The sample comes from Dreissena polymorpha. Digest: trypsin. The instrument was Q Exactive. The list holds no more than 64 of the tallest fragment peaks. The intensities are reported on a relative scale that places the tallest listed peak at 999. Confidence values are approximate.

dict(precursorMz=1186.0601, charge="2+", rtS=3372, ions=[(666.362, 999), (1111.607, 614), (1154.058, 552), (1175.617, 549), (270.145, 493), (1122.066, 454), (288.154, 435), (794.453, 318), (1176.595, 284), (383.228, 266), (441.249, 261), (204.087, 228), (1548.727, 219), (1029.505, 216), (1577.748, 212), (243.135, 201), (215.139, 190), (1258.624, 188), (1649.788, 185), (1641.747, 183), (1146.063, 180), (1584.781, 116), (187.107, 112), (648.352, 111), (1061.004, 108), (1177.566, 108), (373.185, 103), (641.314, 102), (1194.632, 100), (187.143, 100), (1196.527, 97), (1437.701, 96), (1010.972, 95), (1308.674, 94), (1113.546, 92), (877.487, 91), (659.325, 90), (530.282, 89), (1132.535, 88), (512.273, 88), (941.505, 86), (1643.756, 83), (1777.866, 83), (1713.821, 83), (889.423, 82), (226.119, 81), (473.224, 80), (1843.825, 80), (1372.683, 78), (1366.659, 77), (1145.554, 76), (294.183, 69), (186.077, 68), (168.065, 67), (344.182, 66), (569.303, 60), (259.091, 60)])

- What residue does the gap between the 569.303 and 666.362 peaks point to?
  Subtraction gives 97.059, which matches the residue mass of proline (P) (97.053).

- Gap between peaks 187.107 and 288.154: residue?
  The two peaks differ by 101.047; this matches threonine (T), residue mass 101.048.

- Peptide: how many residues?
  The peptide has 19 residues.

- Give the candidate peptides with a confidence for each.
  SVTLEEFENM[Oxidation]PHM[Oxidation]KPQFFK (99%)

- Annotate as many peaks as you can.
  666.36 -> y(5), 1111.61 -> y(9)-CH4SO, 1154.06 -> p-CH4SO++, 1175.62 -> y(9), 270.15 -> b(3)-H2O, 288.15 -> b(3), 794.45 -> y(6), 383.23 -> b(4)-H2O, 441.25 -> y(3), 1548.73 -> y(12)-NH3, 243.14 -> LE internal, 215.14 -> TL internal, 1641.75 -> b(14)-CH4SO, 187.11 -> b(2), 1177.57 -> p-NH3++, 373.19 -> PQF internal, 641.31 -> b(6)-H2O, 187.14 -> TL-CO internal, 1196.53 -> b(10), 877.49 -> y(7)-CH4SO, 659.33 -> b(6), 530.28 -> b(5), 512.27 -> b(5)-H2O, 941.51 -> y(7), 226.12 -> PQ internal, 473.22 -> TLEE internal, 1372.68 -> y(11)-CH4SO, 294.18 -> y(2), 344.18 -> TLE internal, 569.30 -> y(4), 259.09 -> EE internal

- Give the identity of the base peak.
  The peak at m/z 666.362 is assigned to y(5), which represents the last 5 residues (PQFFK), charge 1+.

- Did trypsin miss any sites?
  It has none.

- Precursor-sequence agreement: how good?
  By calculation the m/z is 1186.0585, which means an error of +1.4 ppm.

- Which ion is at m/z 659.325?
  Assignment for m/z 659.325: b(6), i.e. the first 6 residues (SVTLEE), charge 1+.